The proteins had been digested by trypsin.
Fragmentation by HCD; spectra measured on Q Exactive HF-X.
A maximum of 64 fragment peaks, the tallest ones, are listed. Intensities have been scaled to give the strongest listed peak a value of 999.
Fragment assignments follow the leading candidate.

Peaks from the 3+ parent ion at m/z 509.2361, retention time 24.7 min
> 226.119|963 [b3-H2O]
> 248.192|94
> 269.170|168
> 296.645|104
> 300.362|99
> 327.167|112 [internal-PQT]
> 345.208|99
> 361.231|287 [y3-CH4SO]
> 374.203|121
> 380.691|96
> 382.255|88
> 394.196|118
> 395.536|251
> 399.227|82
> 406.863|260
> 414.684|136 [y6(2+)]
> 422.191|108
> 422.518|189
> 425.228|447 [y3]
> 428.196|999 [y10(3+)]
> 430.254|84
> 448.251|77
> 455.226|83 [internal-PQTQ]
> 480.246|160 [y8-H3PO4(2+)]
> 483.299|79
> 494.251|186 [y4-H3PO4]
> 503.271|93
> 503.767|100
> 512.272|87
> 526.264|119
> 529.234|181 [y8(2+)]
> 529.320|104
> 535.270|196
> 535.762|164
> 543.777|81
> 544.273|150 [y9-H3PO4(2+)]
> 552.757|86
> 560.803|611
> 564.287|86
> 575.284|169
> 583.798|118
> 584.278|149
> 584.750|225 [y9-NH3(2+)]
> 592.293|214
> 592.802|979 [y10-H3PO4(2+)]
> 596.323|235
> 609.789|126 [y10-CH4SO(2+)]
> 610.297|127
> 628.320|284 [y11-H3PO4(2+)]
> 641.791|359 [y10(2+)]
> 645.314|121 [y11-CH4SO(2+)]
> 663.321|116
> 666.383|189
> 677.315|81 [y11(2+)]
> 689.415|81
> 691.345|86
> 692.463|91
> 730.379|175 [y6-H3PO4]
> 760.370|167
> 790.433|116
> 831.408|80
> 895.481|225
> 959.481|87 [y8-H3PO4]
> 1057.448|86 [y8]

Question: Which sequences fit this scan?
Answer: ATAPQTQHVS(ph)PM(ox)R(+6)
Confidence: secure, 99%
Could also be: none